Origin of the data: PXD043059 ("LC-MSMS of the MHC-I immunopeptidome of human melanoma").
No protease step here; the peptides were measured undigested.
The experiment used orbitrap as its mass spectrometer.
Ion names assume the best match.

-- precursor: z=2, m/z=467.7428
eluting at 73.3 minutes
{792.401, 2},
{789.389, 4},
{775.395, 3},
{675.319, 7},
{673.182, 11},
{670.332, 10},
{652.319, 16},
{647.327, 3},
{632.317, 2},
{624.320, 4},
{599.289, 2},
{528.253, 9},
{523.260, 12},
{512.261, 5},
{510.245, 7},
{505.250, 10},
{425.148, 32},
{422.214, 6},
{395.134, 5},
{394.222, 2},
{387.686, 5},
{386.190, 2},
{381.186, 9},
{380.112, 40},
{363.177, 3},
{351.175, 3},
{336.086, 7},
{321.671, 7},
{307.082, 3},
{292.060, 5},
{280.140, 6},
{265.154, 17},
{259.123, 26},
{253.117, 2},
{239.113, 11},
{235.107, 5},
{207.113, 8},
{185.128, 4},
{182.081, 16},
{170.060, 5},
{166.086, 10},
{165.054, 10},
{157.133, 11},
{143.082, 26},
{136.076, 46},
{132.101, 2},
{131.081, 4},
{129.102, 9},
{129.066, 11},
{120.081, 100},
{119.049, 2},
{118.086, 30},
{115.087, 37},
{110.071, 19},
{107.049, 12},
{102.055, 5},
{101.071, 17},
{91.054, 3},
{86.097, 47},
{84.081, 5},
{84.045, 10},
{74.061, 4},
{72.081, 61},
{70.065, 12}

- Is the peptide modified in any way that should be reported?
  No, there is none to report.

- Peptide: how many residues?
  The peptide has 9 residues.

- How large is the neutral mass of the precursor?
  The neutral mass is 933.471 Da, from (m/z − 1.00728) × 2.

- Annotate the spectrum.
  [(118.086, "y1"), (265.154, "y2"), (792.401, "y7"), (143.082, "b2"), (422.214, "b5"), (523.260, "b6"), (670.332, "b7"), (632.317, "y5-H2O"), (505.250, "b6-H2O"), (652.319, "b7-H2O"), (115.087, "a2"), (394.222, "a5"), (239.113, "int HT"), (280.140, "int AAH"), (351.175, "int AAAH"), (381.186, "int AAHT"), (72.081, "imm. V"), (74.061, "imm. T"), (110.071, "imm. H"), (120.081, "imm. F")]

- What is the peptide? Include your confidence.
  AAAAHTFFV
Estimated confidence: 0.99